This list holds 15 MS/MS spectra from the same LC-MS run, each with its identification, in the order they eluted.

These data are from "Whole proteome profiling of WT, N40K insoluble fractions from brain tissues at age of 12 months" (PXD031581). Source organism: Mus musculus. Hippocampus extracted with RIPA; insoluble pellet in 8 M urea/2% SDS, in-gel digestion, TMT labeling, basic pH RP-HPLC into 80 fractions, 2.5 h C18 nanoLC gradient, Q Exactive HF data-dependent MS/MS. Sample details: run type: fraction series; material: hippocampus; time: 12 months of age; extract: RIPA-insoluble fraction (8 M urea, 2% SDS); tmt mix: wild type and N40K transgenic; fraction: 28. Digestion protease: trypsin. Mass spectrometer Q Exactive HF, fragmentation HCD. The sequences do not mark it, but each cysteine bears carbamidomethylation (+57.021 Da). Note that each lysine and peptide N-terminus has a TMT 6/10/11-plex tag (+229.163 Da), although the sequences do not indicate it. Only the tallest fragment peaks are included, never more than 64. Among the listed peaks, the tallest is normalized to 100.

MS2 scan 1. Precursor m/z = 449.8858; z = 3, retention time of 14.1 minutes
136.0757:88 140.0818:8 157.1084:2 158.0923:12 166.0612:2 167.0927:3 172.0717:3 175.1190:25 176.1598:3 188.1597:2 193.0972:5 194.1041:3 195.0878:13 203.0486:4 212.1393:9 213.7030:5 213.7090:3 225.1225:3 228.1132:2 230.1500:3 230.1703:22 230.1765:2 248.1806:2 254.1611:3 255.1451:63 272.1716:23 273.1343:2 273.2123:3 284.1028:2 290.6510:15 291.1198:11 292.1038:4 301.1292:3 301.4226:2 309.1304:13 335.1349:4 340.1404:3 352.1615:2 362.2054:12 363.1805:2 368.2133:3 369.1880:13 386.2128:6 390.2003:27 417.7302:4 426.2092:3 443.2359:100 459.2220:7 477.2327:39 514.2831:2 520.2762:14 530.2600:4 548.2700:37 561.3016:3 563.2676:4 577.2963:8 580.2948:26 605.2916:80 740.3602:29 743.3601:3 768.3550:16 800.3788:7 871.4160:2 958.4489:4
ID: CSAGYHGNPR 0.99
Fragment ions: imm. Y at 136.0757, y_1-18 at 157.1084, y_1-17 at 158.0923, int. HG-28 at 167.0927, int. GN at 172.0717, y_1 at 175.1190, int. HG at 195.0878, cleaved tag at 230.1703, y_2-18 at 254.1611, y_2-17 at 255.1451, y_2 at 272.1716, int. YH-28 at 273.1343, y_5(2+) at 290.6510, int. YH at 301.1292, int. HGN at 309.1304, a_1 at 362.2054, y_3-17 at 369.1880, y_3 at 386.2128, b_1 at 390.2003, y_4-17 at 426.2092, y_4 at 443.2359, b_2-18 at 459.2220, b_2 at 477.2327, a_3 at 520.2762, b_3-18 at 530.2600, b_3 at 548.2700, y_5-17 at 563.2676, a_4 at 577.2963, y_5 at 580.2948, b_4 at 605.2916, a_5 at 740.3602, y_6 at 743.3601, b_5 at 768.3550, y_7 at 800.3788, y_8 at 871.4160, y_9 at 958.4489

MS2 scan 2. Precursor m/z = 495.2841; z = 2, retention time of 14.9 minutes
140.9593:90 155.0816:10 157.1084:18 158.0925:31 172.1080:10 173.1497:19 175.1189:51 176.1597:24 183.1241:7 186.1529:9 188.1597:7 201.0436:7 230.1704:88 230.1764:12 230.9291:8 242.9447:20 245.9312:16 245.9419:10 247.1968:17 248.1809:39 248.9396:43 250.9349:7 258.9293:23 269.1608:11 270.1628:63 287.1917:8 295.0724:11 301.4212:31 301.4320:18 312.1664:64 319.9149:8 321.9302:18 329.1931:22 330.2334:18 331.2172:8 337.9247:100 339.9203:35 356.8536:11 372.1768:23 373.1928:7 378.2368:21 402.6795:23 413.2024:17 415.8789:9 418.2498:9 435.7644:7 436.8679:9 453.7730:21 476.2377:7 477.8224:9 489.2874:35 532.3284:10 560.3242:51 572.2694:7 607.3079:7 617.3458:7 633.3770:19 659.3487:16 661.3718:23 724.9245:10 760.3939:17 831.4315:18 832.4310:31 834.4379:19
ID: TSAATPGR 0.95
Fragment ions: y_1-18 at 157.1084, y_1-17 at 158.0925, y_1 at 175.1189, cleaved tag at 230.1704, y_3-17 at 312.1664, y_3 at 329.1931, b_1 at 331.2172, b_2 at 418.2498, b_3 at 489.2874, a_4 at 532.3284, b_4 at 560.3242, a_5 at 633.3770, y_7 at 659.3487, b_5 at 661.3718

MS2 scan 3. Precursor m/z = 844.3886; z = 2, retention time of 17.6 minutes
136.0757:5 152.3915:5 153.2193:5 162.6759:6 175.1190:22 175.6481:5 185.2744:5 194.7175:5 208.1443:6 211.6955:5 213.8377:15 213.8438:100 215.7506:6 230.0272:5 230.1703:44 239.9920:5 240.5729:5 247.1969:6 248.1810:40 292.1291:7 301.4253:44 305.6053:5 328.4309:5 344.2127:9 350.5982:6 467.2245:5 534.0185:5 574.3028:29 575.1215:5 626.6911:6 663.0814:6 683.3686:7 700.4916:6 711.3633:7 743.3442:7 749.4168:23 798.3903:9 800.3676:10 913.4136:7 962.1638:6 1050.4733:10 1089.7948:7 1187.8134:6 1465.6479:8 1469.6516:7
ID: NTEHSM[Oxidation]NYQYR 0.99
Fragment ions: imm. Y at 136.0757, y_1 at 175.1190, cleaved tag at 230.1703, b_1 at 344.2127, b_3 at 574.3028, a_4 at 683.3686, b_4 at 711.3633, y_5 at 743.3442, b_5 at 798.3903, y_7-64 at 913.4136, y_8-64 at 1050.4733

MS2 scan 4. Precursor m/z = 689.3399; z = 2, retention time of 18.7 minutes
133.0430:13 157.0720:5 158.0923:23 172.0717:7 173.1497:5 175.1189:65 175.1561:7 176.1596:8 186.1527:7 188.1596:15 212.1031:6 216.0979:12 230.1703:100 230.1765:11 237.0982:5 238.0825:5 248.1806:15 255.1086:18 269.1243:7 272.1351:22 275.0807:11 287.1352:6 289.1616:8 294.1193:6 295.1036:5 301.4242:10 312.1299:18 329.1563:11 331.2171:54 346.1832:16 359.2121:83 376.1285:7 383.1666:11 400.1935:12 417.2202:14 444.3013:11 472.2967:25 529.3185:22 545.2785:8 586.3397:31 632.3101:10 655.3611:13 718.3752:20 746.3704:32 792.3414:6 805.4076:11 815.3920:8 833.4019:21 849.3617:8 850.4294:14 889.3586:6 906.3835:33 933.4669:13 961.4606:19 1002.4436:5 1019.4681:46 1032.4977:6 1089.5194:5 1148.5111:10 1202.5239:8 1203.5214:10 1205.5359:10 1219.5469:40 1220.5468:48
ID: ELGGCSQAGNR 0.99
Fragment ions: imm. C(cam) at 133.0430, y_1-17 at 158.0923, int. GN at 172.0717, y_1 at 175.1189, int. SQ at 216.0979, cleaved tag at 230.1703, int. SQA-18 at 269.1243, y_2-17 at 272.1351, int. GGC at 275.0807, int. SQA at 287.1352, y_2 at 289.1616, y_3-17 at 329.1563, a_1 at 331.2171, y_3 at 346.1832, b_1 at 359.2121, int. CSQ at 376.1285, y_4-17 at 400.1935, y_4 at 417.2202, a_2 at 444.3013, b_2 at 472.2967, b_3 at 529.3185, y_5 at 545.2785, b_4 at 586.3397, y_6 at 632.3101, a_5 at 718.3752, b_5 at 746.3704, y_7 at 792.3414, a_6 at 805.4076, b_6-18 at 815.3920, b_6 at 833.4019, y_8 at 849.3617, y_9-17 at 889.3586, y_9 at 906.3835, a_7 at 933.4669, b_7 at 961.4606, y_10-17 at 1002.4436, y_10 at 1019.4681, b_8 at 1032.4977, b_9 at 1089.5194

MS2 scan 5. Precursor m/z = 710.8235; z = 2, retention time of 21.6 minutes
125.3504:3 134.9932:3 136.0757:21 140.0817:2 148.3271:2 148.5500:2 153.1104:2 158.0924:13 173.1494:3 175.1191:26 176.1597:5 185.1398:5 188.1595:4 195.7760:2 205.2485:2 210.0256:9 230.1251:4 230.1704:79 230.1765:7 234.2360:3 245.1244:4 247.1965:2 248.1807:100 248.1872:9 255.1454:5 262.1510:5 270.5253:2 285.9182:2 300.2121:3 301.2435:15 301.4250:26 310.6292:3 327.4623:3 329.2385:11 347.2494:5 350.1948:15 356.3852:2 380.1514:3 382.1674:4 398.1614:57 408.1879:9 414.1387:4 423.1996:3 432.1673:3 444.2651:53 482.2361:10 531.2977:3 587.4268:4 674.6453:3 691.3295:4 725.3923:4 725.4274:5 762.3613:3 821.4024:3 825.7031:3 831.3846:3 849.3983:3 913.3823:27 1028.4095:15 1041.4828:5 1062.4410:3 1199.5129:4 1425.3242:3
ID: VDSCASM[Oxidation]YSR 0.99
Fragment ions: imm. Y at 136.0757, y_1-17 at 158.0924, y_1 at 175.1191, cleaved tag at 230.1704, y_2-17 at 245.1244, y_2 at 262.1510, a_1 at 301.2435, b_1 at 329.2385, y_3-17 at 408.1879, b_2 at 444.2651, b_3 at 531.2977, b_4 at 691.3295, b_5 at 762.3613, a_6 at 821.4024, b_6-18 at 831.3846, b_6 at 849.3983, y_8-64 at 913.3823, y_9-64 at 1028.4095

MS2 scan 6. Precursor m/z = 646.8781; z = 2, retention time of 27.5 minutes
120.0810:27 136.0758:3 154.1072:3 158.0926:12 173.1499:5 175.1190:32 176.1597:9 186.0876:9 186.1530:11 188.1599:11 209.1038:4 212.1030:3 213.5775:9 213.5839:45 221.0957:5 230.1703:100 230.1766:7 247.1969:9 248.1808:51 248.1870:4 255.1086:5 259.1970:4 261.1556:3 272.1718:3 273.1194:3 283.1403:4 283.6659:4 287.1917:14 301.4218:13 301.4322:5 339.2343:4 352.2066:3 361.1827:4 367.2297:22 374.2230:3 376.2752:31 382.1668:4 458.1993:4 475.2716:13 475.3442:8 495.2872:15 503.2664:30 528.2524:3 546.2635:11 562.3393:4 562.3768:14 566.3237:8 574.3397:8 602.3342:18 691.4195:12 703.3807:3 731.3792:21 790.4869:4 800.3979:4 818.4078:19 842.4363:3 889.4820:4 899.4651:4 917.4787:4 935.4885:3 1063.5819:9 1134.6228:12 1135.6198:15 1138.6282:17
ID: GSEVESVK 0.99
Fragment ions: cleaved tag at 230.1703, a_1 at 259.1970, b_1 at 287.1917, b_2 at 374.2230, y_1 at 376.2752, a_3 at 475.2716, y_2 at 475.3442, b_3 at 503.2664, y_3 at 562.3768, a_4 at 574.3397, b_4 at 602.3342, y_4 at 691.4195, a_5 at 703.3807, b_5 at 731.3792, y_5 at 790.4869, b_6-18 at 800.3979, b_6 at 818.4078, a_7 at 889.4820, b_7-18 at 899.4651, b_7 at 917.4787

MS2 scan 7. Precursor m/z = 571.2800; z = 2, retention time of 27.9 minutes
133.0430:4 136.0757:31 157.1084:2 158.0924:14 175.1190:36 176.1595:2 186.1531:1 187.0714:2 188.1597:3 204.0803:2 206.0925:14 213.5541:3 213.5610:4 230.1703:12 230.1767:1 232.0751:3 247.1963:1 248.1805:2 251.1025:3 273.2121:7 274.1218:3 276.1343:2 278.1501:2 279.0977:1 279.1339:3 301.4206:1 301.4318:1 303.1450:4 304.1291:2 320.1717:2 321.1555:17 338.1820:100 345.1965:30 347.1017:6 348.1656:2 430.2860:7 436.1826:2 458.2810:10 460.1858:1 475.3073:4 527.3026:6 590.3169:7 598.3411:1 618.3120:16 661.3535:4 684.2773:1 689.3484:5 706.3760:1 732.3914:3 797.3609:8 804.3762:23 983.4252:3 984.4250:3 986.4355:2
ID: DLCADYR 0.99
Fragment ions: imm. C(cam) at 133.0430, imm. Y at 136.0757, y_1-18 at 157.1084, y_1-17 at 158.0924, y_1 at 175.1190, int. AD at 187.0714, int. CA-28 at 204.0803, cleaved tag at 230.1703, int. CA at 232.0751, int. DY-28 at 251.1025, int. LC at 274.1218, int. DY at 279.0977, y_2-18 at 320.1717, y_2-17 at 321.1555, y_2 at 338.1820, b_1 at 345.1965, int. CAD at 347.1017, a_2 at 430.2860, y_3-17 at 436.1826, b_2 at 458.2810, int. LCAD at 460.1858, a_3 at 590.3169, b_3 at 618.3120, a_4 at 661.3535, y_5 at 684.2773, b_4 at 689.3484, y_6 at 797.3609, b_5 at 804.3762

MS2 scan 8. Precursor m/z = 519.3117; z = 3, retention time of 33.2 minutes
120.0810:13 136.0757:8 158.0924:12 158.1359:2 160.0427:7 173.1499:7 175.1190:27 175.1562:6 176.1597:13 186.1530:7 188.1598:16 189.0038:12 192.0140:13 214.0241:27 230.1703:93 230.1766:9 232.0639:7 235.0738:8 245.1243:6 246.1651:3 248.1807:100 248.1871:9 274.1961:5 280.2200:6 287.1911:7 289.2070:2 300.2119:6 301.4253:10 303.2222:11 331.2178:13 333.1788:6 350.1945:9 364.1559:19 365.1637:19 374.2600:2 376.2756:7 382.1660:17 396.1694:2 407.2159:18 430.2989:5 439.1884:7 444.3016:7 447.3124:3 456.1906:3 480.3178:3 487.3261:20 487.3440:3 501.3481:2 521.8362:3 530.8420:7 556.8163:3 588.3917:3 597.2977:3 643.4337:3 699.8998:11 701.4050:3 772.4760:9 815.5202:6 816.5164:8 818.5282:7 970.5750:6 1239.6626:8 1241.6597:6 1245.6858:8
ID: TITGKTFSSR 0.90
Fragment ions: imm. F at 120.0810, y_1-17 at 158.0924, y_1 at 175.1190, cleaved tag at 230.1703, y_2-17 at 245.1243, a_1 at 303.2222, b_1 at 331.2178, b_2 at 444.3016, b_5(2+) at 480.3178, b_6-18(2+) at 521.8362, b_6(2+) at 530.8420, y_8(2+) at 556.8163, y_5 at 597.2977

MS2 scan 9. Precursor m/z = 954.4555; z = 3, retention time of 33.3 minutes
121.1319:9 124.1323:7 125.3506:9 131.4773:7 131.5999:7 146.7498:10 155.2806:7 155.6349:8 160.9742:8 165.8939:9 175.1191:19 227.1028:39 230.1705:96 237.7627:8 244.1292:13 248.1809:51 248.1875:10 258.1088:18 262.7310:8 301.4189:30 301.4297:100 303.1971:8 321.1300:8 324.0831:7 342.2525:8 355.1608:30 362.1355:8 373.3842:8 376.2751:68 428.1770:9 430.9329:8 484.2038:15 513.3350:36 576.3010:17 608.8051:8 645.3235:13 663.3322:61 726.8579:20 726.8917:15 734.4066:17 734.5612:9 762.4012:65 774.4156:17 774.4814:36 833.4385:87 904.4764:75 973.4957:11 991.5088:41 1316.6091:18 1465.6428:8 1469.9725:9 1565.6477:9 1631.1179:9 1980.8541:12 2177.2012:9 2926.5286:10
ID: SMQSVAASPEQEAPDSQDCTHK 0.90
Fragment ions: int. PE at 227.1028, cleaved tag at 230.1705, int. EQ at 258.1088, int. PEQ at 355.1608, y_1 at 376.2751, int. PDSQ at 428.1770, int. PEQE at 484.2038, y_2 at 513.3350, b_3 at 576.3010, b_4-18 at 645.3235, b_4 at 663.3322, a_5 at 734.4066, b_5 at 762.4012, y_4 at 774.4156, b_6 at 833.4385, b_7 at 904.4764, b_8-18 at 973.4957, b_8 at 991.5088, y_9 at 1316.6091

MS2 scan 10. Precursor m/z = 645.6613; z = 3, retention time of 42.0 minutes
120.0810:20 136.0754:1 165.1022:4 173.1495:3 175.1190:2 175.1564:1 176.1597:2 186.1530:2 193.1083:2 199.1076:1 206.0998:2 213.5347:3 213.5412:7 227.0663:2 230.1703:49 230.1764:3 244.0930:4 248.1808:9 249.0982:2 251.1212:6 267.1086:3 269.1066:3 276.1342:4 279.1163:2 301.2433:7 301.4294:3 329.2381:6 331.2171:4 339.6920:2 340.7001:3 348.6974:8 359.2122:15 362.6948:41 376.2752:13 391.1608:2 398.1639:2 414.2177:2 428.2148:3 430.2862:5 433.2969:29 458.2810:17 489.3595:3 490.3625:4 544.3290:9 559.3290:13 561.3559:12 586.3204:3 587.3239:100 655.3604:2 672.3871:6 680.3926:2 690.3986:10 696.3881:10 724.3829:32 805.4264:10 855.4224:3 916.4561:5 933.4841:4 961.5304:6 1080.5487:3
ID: EVEHMFQDEQGK 0.99
Fragment ions: imm. F at 120.0810, cleaved tag at 230.1703, int. QD at 244.0930, int. EH-18 at 249.0982, int. MF-28 at 251.1212, int. EH at 267.1086, int. HM at 269.1066, int. FQ at 276.1342, int. MF at 279.1163, a_1 at 331.2171, b_1 at 359.2122, b_4(2+) at 362.6948, y_1 at 376.2752, int. FQD at 391.1608, b_5(2+) at 428.2148, a_2 at 430.2862, y_2 at 433.2969, b_2 at 458.2810, y_3-17 at 544.3290, a_3 at 559.3290, y_3 at 561.3559, b_3 at 587.3239, y_4-18 at 672.3871, y_4 at 690.3986, a_4 at 696.3881, b_4 at 724.3829, y_5 at 805.4264, b_5 at 855.4224, y_6-17 at 916.4561, y_6 at 933.4841, y_7 at 1080.5487

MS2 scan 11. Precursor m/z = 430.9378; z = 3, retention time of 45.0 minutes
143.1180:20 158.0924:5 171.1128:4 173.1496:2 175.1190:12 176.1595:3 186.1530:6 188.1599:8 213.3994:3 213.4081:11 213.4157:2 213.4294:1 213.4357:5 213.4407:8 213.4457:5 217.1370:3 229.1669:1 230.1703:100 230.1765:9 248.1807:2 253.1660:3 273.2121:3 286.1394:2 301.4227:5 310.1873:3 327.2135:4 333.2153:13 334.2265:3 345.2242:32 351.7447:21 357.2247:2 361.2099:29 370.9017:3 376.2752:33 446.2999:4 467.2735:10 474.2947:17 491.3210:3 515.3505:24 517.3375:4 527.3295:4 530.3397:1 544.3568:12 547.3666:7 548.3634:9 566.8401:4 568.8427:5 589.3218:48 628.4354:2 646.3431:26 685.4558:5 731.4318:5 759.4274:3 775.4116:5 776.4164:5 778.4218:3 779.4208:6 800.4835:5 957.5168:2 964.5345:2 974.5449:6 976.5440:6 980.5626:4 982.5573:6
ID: MLDGLRK 0.99
Fragment ions: cleaved tag at 230.1703, int. LDG at 286.1394, int. GLR at 327.2135, a_1 at 333.2153, y_4(2+) at 351.7447, b_1 at 361.2099, y_1 at 376.2752, a_2 at 446.2999, b_2 at 474.2947, y_2-17 at 515.3505, b_3 at 589.3218, y_3-17 at 628.4354, b_4 at 646.3431, y_4-17 at 685.4558, a_5 at 731.4318, b_5 at 759.4274, y_5-17 at 800.4835

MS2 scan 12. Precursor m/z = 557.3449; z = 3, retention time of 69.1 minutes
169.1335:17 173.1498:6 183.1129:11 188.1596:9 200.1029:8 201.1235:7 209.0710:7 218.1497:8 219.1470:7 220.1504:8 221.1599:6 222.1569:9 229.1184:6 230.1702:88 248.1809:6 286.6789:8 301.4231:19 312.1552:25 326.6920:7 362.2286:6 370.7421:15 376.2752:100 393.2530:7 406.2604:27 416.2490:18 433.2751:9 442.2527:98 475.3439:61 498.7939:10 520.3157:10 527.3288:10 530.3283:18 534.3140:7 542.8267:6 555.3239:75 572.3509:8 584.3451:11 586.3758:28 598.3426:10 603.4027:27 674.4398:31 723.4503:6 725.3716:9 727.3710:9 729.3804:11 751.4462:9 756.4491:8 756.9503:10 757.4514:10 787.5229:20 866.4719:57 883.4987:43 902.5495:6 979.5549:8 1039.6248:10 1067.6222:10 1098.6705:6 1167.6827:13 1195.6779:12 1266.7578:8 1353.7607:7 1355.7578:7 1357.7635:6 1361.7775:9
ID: WRPVDLAQVK 0.99
Fragment ions: int. AQ at 200.1029, int. DL-28 at 201.1235, int. DL at 229.1184, cleaved tag at 230.1702, b_2(2+) at 286.6789, int. PVD at 312.1552, b_3-17(2+) at 326.6920, y_1 at 376.2752, b_1 at 416.2490, b_5(2+) at 442.2527, y_2 at 475.3439, b_6(2+) at 498.7939, b_7(2+) at 534.3140, b_2-17 at 555.3239, b_2 at 572.3509, y_3-17 at 586.3758, b_8(2+) at 598.3426, y_3 at 603.4027, y_4 at 674.4398, b_4-17 at 751.4462, y_5 at 787.5229, b_5-17 at 866.4719, b_5 at 883.4987, y_6 at 902.5495, b_6-17 at 979.5549, a_7 at 1039.6248, b_7 at 1067.6222, y_8 at 1098.6705, a_8 at 1167.6827, b_8 at 1195.6779

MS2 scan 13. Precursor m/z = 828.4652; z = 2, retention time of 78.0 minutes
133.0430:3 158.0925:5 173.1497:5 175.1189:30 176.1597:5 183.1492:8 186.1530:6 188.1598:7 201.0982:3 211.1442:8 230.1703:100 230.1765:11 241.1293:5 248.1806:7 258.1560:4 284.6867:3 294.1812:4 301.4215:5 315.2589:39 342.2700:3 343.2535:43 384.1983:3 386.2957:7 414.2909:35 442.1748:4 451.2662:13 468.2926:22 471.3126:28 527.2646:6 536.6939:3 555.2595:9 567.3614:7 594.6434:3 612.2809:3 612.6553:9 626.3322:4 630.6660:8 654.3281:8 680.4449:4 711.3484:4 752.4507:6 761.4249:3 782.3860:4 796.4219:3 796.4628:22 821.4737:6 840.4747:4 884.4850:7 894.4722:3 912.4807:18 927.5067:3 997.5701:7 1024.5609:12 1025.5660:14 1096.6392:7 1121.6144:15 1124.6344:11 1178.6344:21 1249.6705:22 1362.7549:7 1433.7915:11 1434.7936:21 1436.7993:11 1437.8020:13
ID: LAGPPSCIVPLM[Oxidation]R 0.99
Fragment ions: imm. C(cam) at 133.0430, y_1-17 at 158.0925, y_1 at 175.1189, cleaved tag at 230.1703, y_2-64 at 258.1560, a_1 at 315.2589, b_1 at 343.2535, a_2 at 386.2957, b_2 at 414.2909, int. PPSC at 442.1748, y_4-64 at 468.2926, b_3 at 471.3126, int. PPSCI at 555.2595, y_5-64 at 567.3614, int. PPSCIV at 654.3281, y_6-64 at 680.4449, b_6 at 752.4507, prec-64(2+) at 796.4628, y_7-64 at 840.4747, a_7 at 884.4850, b_7-18 at 894.4722, b_7 at 912.4807, y_8-64 at 927.5067, a_8 at 997.5701, y_9-64 at 1024.5609, b_8 at 1025.5660, a_9 at 1096.6392, y_10-64 at 1121.6144, b_9 at 1124.6344, y_11-64 at 1178.6344, y_12-64 at 1249.6705

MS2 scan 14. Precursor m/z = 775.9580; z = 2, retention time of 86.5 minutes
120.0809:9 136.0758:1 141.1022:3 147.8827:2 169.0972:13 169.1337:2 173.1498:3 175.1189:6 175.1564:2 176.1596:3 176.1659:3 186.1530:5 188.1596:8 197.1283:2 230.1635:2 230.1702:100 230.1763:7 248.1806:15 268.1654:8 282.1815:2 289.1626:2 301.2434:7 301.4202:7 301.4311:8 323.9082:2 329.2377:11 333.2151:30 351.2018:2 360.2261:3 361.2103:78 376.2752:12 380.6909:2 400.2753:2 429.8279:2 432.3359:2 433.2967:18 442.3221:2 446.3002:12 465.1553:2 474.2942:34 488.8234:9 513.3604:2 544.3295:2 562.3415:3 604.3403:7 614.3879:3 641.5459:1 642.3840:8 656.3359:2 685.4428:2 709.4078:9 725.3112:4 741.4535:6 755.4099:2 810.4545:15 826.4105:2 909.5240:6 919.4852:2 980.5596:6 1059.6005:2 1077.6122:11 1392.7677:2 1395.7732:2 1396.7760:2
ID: MLPAVTFEGK 0.99
Fragment ions: imm. F at 120.0809, int. PA-28 at 141.1022, int. PA at 169.0972, cleaved tag at 230.1702, int. PAV at 268.1654, int. LPA at 282.1815, a_1 at 333.2151, b_1 at 361.2103, y_1 at 376.2752, y_2 at 433.2967, a_2 at 446.3002, b_2 at 474.2942, y_3-18 at 544.3295, y_3 at 562.3415, a_4 at 614.3879, b_4 at 642.3840, y_4 at 709.4078, b_5 at 741.4535, y_5 at 810.4545, y_6 at 909.5240, y_7 at 980.5596, y_8-18 at 1059.6005, y_8 at 1077.6122
Probable co-eluting peptide: VLATAFDTTLGGR (2+), giving y_1 at 175.1189, y_3 at 289.1626, b_2 at 442.3221, b_3 at 513.3604, y_6 at 604.3403, b_5 at 685.4428

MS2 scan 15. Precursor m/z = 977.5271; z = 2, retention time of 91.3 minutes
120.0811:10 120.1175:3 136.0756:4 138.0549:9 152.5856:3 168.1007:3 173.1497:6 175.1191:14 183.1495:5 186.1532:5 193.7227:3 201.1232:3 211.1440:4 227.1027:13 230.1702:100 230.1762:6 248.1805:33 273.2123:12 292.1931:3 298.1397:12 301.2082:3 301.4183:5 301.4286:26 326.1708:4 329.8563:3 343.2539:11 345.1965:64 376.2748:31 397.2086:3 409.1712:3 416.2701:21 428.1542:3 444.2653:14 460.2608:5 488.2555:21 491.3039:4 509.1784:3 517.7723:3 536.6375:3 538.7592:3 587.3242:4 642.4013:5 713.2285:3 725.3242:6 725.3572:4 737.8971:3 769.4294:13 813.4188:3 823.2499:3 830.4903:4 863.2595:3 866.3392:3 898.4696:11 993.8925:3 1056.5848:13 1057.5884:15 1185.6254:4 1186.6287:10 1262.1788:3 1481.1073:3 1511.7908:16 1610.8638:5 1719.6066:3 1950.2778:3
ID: DVPLDEPEAIVVLCR 0.90
Fragment ions: y_1 at 175.1191, cleaved tag at 230.1702, int. PEA at 298.1397, int. PLD at 326.1708, b_1 at 345.1965, a_2 at 416.2701, b_2 at 444.2653, b_5 at 769.4294, y_7 at 830.4903, b_6 at 898.4696, y_9 at 1056.5848, y_9+i at 1057.5884, y_10 at 1185.6254